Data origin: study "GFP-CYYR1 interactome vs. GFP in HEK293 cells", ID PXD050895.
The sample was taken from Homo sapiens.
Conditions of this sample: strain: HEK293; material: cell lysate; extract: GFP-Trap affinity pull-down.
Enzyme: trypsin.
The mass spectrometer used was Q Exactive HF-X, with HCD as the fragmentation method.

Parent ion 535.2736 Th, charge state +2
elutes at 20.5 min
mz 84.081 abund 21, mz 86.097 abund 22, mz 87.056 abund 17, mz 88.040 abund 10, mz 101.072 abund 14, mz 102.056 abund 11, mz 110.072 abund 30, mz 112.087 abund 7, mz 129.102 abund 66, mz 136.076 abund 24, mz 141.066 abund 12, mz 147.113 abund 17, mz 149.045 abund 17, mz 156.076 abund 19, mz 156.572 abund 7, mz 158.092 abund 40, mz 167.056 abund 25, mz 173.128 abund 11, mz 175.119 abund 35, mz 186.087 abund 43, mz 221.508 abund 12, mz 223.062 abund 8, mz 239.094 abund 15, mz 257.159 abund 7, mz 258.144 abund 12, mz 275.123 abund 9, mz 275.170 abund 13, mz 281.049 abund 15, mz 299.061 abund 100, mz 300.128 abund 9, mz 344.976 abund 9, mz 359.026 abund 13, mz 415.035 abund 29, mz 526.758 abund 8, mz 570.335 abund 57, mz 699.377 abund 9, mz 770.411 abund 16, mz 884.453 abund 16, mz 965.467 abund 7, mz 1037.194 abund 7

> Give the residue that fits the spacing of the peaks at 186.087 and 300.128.
It works out to 114.041, which fits asparagine (N) (residue mass 114.043).

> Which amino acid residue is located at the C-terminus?
R (arginine).

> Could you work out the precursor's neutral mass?
The expression (m/z − 1.00728) × 2 evaluates to 1068.533 Da.

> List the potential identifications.
NANAEPAVQR
P(correct): 0.99

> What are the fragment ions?
- 87.056: a1
- 101.072: Imm-Q
- 102.056: Imm-E
- 112.087: Imm-R-NH3
- 158.092: a2
- 175.119: y1
- 186.087: b2
- 300.128: b3
- 526.758: prec-NH3++
- 570.335: y5
- 699.377: y6
- 770.411: y7
- 884.453: y8

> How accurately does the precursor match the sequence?
From the calculated m/z, 535.2729, an error of +1.3 ppm follows.

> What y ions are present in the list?
y1, y5, y6, y7 and y8.

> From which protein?
CD99 antigen (CD99, P14209), residues 171 to 180.

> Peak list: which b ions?
b2 and b3.